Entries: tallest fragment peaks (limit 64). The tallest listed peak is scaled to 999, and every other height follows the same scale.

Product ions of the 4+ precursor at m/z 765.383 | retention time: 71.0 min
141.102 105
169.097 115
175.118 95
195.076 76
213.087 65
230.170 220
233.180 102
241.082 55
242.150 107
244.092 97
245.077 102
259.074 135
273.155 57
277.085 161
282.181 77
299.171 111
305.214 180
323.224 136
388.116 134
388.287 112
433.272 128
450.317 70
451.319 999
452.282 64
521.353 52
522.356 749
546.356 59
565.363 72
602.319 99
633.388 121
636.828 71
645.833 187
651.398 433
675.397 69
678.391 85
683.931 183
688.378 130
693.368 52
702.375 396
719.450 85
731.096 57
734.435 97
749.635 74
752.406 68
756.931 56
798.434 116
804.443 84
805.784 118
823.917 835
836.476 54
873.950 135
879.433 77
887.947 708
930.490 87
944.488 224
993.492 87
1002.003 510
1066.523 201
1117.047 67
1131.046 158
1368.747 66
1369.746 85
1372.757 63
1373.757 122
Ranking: {"[+304.2071]-QLEEERNSLQDQLDEEM[+15.9949]EAK[+304.2071]": "very strong"}
Modified residues: a TMTpro tag on the N-terminus, oxidation on M17 and a TMTpro tag on K20
Calculated monoisotopic mass: 3057.5058 Da
Intensity explained: 69%
Bond coverage: 16 of 19
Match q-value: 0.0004
Protein match: Myosin-11 (MYH11, P35749)
Taxon: Homo sapiens
Precursor neutral mass: 3057.503 Da
Order taken from the database: E5-N7, Q10-D11
Ion assignments: 242.150: internal LQ, 244.092: internal QD, 245.077: internal DE, 259.074: internal EM[+15.9949]-H2O, 277.085: internal EM[+15.9949], 305.214: whole tag, 433.272: b(1), 451.319: y(1), 522.356: y(2), 546.356: b(2), 602.319: b(7) 2+, 633.388: y(3)-H2O, 636.828: b(8)-H2O 2+, 645.833: b(8) 2+, 651.398: y(3), 675.397: b(3), 693.368: b(9)-H2O 2+, 702.375: b(9) 2+, 734.435: y(4)-CH4SO, 798.434: y(4), 804.443: b(4), 823.917: b(11) 2+, 879.433: b(12)-NH3 2+, 887.947: b(12) 2+, 944.488: b(13) 2+, 993.492: b(14)-NH3 2+, 1002.003: b(14) 2+, 1066.523: b(15) 2+, 1131.046: b(16) 2+

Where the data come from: The analysed material came from Homo sapiens. Proteolytic enzyme: trypsin. Instrument: Orbitrap Exploris 480, HCD.